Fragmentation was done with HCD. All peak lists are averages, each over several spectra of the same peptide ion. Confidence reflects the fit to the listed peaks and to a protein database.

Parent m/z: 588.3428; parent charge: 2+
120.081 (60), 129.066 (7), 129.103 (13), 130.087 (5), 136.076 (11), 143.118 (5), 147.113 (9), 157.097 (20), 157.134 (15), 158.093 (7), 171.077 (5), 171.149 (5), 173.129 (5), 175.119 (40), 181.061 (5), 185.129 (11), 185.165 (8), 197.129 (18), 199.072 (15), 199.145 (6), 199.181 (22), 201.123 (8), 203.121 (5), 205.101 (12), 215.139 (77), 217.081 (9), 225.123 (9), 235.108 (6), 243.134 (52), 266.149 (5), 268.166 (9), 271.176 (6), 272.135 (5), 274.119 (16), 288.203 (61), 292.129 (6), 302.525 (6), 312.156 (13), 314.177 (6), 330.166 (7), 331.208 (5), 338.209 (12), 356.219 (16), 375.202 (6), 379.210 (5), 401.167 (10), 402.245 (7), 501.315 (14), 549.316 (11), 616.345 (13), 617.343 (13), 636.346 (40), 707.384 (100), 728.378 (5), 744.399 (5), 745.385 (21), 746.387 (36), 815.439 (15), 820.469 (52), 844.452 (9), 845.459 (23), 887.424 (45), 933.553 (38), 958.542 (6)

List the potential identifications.
EILIASFAGVR - 99%

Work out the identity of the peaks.
y7: 707.38
a2: 215.14
immonium F: 120.08
y8: 820.47
b2: 243.13
y1: 175.12
y6: 636.35
y9: 933.55
internal GV: 157.10
b3: 356.22
internal IA-CO: 157.13
internal GV-CO: 129.10
b3-H2O: 338.21
internal IA: 185.13
y5: 549.32
b2-H2O: 225.12
y4: 402.25
y1-NH3: 158.09
internal AG: 129.07
internal SF: 235.11
internal FAGV: 375.20
y3: 331.21

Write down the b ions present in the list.
b2 and b3.

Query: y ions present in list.
y1, y3, y4, y5, y6, y7, y8 and y9.